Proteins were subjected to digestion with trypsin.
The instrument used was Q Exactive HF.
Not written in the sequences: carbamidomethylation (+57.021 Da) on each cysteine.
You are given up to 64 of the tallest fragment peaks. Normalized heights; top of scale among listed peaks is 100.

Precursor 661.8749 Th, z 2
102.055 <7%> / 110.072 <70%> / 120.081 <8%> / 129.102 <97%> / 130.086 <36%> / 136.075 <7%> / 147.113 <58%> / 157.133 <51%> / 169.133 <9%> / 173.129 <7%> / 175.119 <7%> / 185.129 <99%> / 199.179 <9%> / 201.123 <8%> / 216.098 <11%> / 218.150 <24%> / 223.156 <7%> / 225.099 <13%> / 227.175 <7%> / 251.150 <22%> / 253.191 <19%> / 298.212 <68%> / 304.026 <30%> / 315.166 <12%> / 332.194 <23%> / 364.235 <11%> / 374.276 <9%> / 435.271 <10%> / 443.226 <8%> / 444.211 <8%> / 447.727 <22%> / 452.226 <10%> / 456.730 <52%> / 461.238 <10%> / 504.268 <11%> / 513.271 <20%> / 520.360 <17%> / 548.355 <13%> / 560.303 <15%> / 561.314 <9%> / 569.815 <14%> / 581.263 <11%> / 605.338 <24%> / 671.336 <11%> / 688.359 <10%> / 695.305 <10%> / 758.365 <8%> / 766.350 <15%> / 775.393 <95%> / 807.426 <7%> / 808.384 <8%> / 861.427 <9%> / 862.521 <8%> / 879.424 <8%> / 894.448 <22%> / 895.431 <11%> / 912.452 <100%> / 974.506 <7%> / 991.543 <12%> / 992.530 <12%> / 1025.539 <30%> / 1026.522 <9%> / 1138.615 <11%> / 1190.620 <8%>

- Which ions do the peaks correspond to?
  y1 +K 147.113
y2 +A 218.150
y3 +N 332.194
y4 +E 461.238
y5 +V 560.303
y6 +Q 688.359
y7 +S 775.393
y8 +H 912.452
y8^2+ 456.730
y9 +L 1025.539
y9^2+ 513.271
y10 +I 1138.615
y10^2+ 569.815
y11^2+ +A 605.338
b2 +IA 185.129
b3 +I 298.212
b5 +LH 548.355
b8 +SQV 862.521
b9 +E 991.543
y1-H2O 129.102
y1-NH3 130.086
y2-NH3 201.123
y3-NH3 315.166
y4-H2O 443.226
y4-NH3 444.211
y6-NH3 671.336
y7-NH3 758.365
y8-H2O 894.448
y8-NH3 895.431
y8-H2O^2+ 447.727
y9-H2O^2+ 504.268
a2 157.133
a5 520.360
internal-IL-CO 199.179
internal-SQ 216.098
internal-LH-CO 223.156
internal-HS 225.099
internal-IL 227.175
internal-LH 251.150
internal-ILH 364.235
internal-AILH 435.271
internal-HSQV 452.226
imm. E 102.055
imm. H 110.072

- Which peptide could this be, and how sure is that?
  1. IAILHSQVENAK, 99%

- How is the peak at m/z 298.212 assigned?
  Ion b3 is the peak at m/z 298.212: the first 3 residues (IAI), charge 1+.